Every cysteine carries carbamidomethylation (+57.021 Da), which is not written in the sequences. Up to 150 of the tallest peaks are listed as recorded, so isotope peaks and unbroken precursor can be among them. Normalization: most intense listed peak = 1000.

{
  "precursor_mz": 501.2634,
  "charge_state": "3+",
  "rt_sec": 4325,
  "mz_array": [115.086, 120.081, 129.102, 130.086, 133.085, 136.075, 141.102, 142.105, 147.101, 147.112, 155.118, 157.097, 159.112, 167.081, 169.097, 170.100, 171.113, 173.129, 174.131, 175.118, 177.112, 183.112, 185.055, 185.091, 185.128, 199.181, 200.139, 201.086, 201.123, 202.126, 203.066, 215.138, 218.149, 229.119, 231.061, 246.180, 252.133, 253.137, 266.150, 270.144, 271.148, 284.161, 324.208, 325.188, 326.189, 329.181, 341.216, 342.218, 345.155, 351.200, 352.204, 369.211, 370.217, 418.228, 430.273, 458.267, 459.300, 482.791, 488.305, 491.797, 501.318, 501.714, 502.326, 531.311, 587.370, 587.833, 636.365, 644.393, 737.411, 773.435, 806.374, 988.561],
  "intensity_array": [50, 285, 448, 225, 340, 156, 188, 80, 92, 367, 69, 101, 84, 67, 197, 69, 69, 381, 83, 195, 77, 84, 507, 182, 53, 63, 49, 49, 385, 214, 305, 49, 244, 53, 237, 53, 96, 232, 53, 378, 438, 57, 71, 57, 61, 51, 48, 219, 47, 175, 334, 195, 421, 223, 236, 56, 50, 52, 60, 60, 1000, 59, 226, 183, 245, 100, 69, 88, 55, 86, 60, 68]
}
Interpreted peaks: 129.102 (y1-18), 130.086 (y1-17), 147.112 (y1), 200.139 (y2-18), 201.123 (y2-17), 203.066 (a2), 218.149 (y2), 231.061 (b2), 266.150 (internal-PSV-18), 284.161 (internal-PSV), 329.181 (y3-18), 418.228 (y4), 531.311 (y5), 587.833 (y11^2+), 636.365 (y12^2+), 644.393 (y6), 773.435 (y7), 988.561 (y9)
Candidate: DDPSVSKEILAEAK
ID confidence: 0.99
Not ruled out: -
Monoisotopic mass: 1500.7672 Da
Mass error: +0.8 ppm
Matched intensity: 27%
Protein match: Immunoglobulin G-binding protein A (spa, P38507)
Organism: Staphylococcus aureus
Order taken from the database: S4-V5, S6-K7, A11-E12

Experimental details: Organism of origin: Homo sapiens. Experimental condition: strain: HEK293T; material: cultured kidney cells. The sample was digested using trypsin. The mass spectrometer was LTQ Orbitrap.